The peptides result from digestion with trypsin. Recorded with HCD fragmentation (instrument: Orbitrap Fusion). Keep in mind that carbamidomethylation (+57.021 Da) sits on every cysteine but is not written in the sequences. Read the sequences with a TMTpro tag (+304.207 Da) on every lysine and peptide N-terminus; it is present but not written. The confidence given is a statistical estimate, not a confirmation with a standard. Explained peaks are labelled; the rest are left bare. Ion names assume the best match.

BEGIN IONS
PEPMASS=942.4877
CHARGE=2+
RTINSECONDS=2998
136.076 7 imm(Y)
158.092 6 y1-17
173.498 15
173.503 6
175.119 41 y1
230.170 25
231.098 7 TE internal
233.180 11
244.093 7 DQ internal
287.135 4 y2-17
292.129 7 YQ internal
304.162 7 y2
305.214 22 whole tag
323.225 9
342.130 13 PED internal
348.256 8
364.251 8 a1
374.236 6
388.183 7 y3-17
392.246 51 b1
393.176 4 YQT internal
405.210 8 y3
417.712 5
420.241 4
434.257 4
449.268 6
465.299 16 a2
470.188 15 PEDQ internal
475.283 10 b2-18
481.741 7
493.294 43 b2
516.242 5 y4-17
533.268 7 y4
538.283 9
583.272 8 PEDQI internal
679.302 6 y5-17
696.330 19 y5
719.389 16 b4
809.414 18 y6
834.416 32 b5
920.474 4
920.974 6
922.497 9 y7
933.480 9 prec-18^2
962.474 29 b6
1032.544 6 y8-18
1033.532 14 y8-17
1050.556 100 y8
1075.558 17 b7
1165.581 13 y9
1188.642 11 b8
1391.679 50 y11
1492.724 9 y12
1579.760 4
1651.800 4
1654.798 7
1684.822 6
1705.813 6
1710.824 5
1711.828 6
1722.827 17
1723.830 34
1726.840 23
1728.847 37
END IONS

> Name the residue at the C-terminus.
That is arginine (R).

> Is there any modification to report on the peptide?
Nope.

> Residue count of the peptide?
Residue count: 13.

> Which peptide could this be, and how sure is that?
1) STPEDQILYQTER: 0.99

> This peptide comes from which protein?
Malectin (Mlec, Q5FVQ4), residues 90 to 102.